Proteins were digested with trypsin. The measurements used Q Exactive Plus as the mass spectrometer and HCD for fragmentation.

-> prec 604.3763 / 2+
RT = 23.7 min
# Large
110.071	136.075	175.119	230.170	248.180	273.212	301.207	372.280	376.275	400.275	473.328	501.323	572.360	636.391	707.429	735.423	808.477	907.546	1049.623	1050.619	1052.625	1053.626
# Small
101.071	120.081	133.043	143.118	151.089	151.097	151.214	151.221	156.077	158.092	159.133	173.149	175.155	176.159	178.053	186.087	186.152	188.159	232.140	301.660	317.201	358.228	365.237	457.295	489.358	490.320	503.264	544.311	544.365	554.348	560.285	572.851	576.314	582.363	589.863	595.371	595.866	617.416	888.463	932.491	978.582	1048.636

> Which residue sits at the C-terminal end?
Residue: lysine (K).

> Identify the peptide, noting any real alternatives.
#1 (+229.16)-AVTAYPK(+229.16) - confident, 99%

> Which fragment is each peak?
376.275 y1+, 473.328 y2+, 636.391 y3+, 707.429 y4+, 808.477 y5+, 907.546 y6+, 301.207 b1+, 400.275 b2+, 501.323 b3+, 572.360 b4+, 735.423 b5+, 554.348 b4-H2O+, 273.212 a1+, 372.280 a2+, 544.365 a4+, 595.371 p-H2O++, 595.866 p-NH3++, 136.075 imm(Y), 230.170 cleaved tag

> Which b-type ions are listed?
b1, b2, b3, b4 and b5.

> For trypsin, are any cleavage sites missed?
No, none.